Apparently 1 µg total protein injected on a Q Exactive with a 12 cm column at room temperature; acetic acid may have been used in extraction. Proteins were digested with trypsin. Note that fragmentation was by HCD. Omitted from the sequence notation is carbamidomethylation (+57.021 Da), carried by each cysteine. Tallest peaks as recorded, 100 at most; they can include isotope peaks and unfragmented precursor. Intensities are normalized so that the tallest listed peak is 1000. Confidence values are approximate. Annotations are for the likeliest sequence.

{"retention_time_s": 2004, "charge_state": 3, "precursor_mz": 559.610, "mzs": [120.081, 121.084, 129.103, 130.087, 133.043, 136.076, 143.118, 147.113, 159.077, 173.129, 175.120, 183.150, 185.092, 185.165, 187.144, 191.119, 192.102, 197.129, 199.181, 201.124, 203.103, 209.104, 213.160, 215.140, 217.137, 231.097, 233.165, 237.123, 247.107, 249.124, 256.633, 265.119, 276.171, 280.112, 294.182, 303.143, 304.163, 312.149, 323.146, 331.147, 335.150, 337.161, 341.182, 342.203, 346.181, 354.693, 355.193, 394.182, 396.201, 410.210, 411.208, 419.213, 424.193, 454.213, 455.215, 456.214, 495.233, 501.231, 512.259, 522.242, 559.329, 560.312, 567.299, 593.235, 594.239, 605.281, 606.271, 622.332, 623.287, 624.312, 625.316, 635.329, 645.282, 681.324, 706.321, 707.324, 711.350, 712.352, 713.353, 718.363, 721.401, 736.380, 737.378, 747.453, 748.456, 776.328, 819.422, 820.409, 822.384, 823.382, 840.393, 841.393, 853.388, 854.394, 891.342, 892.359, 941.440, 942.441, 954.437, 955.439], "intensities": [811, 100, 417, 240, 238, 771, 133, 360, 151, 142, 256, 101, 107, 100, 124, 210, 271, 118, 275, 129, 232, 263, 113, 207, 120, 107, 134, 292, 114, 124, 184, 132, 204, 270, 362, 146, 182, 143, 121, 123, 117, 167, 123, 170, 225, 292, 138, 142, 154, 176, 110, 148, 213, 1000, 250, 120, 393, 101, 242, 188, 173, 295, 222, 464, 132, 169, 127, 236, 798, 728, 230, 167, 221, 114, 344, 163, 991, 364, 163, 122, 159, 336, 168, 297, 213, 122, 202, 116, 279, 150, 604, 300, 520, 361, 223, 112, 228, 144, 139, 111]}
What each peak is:
y1 +K: 147.113
y2 +F: 294.182
y3 +C: 454.213
y4 +I: 567.299
y5 +G: 624.312
y6 +S: 711.350
y7 +E: 840.393
y8 +T: 941.440
b2 +TG: 159.077
b4 +QH: 424.193
b5 +A: 495.233
b6 +Q: 623.287
b6 2+: 312.149
b7 +L: 736.380
b8 2+ +T: 419.213
y1-H2O: 129.103
y1-NH3: 130.087
y2-H2O: 276.171
y7-H2O: 822.384
b6-H2O: 605.281
b6-NH3: 606.271
b6-H2O 2+: 303.143
b7-H2O: 718.363
b8-H2O 2+: 410.210
a4: 396.201
int. LT-CO: 187.144
int. LT-H2O: 197.129
int. TE-CO: 203.103
int. HA: 209.104
int. LT: 215.140
int. TE: 231.097
int. GQH: 323.146
int. GIC: 331.147
int. QHA: 337.161
int. GQHA: 394.182
Imm-F: 120.081
Imm-C(cam): 133.043
Imm-F isotope: 121.084
y3 isotope: 455.215
y3 2nd isotope: 456.214
y5 isotope: 625.316
y6 isotope: 712.352
y6 2nd isotope: 713.353
b7 isotope: 737.378
y7-H2O isotope: 823.382
y7 isotope: 841.393
y8 isotope: 942.441
First choice: TGQHAQLTESGICFK
ID confidence: 99%
PTMs: only the fixed ones
Molecular formula: C71H113N21O24S
Calculated monoisotopic mass: 1675.7988 Da
Order taken from the database: T1-G2, Q3-H4